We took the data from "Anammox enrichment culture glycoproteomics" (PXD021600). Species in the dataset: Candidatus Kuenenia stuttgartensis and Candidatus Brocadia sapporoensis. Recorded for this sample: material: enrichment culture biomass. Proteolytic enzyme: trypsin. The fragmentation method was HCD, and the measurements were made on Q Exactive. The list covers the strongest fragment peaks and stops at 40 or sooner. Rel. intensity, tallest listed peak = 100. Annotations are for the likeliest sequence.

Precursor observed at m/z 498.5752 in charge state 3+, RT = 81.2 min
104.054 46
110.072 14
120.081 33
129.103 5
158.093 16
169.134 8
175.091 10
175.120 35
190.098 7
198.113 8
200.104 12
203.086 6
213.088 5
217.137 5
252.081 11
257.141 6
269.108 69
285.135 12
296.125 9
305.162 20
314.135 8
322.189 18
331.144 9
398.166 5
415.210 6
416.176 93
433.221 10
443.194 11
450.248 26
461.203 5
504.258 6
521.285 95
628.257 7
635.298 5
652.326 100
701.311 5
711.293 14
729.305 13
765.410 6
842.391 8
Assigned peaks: 175.120 y1+; 322.189 y2+; 450.248 y3+; 521.285 y4+; 652.326 y5+; 765.410 y6+; 269.108 b2+; 416.176 b3+; 628.257 b5+; 729.305 b6+; 842.391 b7+; 158.093 y1-NH3+; 305.162 y2-NH3+; 433.221 y3-NH3+; 504.258 y4-NH3+; 635.298 y5-NH3+; 398.166 b3-H2O+; 711.293 b6-H2O+; 701.311 a6+; 175.091 int. MA-CO; 200.104 int. AQ; 203.086 int. MA; 213.088 int. PD; 257.141 int. HF-CO; 285.135 int. HF; 296.125 int. PDT-H2O; 314.135 int. PDT; 331.144 int. MAQ; 461.203 int. FPDT; 104.054 Imm-M; 110.072 Imm-H; 120.081 Imm-F
Best match: MHFPDTLMAQFR - 99%
Modifications: none
Molecular formula: C67H100N18O17S2
Calculated mass: 1492.6955 Da
Mass error: +5.5 ppm
Backbone bonds with an ion: 9 of 11
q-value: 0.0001
Precursor neutral mass: 1492.704 Da
Order not fixed by the main ion series: M1-H2, P4-D5